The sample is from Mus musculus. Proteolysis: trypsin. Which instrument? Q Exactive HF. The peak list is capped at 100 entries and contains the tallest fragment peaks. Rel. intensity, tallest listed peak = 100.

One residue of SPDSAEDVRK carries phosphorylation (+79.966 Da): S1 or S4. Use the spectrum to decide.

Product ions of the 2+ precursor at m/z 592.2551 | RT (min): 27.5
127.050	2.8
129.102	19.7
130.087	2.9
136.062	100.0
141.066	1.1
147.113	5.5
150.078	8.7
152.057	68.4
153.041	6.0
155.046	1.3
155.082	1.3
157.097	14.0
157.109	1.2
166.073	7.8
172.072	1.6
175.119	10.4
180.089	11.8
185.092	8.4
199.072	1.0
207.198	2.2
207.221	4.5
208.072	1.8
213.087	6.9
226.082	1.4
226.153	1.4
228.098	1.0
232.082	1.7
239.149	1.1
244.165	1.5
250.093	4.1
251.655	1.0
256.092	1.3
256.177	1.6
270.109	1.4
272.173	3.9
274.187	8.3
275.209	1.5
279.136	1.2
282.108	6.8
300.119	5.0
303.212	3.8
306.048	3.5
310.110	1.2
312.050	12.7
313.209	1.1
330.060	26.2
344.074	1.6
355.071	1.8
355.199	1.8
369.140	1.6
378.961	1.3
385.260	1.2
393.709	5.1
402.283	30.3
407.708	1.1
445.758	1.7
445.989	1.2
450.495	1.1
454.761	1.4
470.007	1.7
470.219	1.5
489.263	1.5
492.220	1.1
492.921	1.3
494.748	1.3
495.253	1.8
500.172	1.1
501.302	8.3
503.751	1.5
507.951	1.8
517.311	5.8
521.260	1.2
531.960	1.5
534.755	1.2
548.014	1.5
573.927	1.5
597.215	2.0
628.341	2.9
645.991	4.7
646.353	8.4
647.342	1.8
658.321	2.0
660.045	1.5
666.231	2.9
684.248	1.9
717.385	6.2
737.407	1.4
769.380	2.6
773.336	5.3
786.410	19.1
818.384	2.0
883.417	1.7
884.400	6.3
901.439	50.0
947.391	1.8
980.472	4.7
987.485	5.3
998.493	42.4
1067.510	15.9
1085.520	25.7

The site that agrees with b2 at 185.092 and b3 at 300.119 is S4 and not S1. Site = S4; peptide = SPDS[Phospho]AEDVRK.

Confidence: 99%
Peak labels: y8-H3PO4 at 901.44, y9-H3PO4 at 998.49, y3 at 402.28, y1-H2O at 129.10, y7-H3PO4 at 786.41, a2 at 157.10, b2 at 185.09, y5 at 646.35, b3-H2O at 282.11, y6 at 717.39, y4 at 517.31, y1 at 147.11, y7-H3PO4++ at 393.71, b3 at 300.12, y2 at 303.21, y1-NH3 at 130.09, y5-H2O at 628.34, b7-H3PO4 at 684.25, b4-H3PO4 at 369.14, y3-NH3 at 385.26